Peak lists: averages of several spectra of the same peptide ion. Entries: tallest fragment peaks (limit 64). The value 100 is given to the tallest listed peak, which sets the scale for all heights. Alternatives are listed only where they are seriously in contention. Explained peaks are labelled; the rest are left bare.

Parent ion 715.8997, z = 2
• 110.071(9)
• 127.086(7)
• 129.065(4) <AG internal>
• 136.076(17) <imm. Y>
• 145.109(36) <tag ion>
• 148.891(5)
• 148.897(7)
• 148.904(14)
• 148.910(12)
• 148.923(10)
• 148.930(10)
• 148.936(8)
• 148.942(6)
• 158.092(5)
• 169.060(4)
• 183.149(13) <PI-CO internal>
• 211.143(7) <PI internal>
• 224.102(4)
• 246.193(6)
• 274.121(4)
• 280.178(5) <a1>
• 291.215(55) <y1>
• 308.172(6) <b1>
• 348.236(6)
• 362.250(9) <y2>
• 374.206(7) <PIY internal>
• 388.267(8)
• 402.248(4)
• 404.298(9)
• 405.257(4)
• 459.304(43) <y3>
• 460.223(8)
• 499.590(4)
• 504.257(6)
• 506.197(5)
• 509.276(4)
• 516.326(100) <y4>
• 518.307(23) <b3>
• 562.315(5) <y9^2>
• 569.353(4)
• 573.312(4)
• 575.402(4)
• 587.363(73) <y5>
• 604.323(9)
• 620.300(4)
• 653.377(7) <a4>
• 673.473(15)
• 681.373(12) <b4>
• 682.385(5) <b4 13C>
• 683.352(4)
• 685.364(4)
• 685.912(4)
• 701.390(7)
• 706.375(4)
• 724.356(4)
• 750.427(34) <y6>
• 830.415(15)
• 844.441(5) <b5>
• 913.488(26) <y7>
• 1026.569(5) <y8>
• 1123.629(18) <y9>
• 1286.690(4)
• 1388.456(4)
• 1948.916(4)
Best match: [iTRAQ4plex]-YPIYYAGPAK[iTRAQ4plex] [confident, 99%]
Elemental formula: C65[13C]6H103N13[15N]2O16
Calculated mass: 1429.7849 Da
Intensity explained: 66%

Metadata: The material is from Plasmodium falciparum. The fragmentation method was HCD.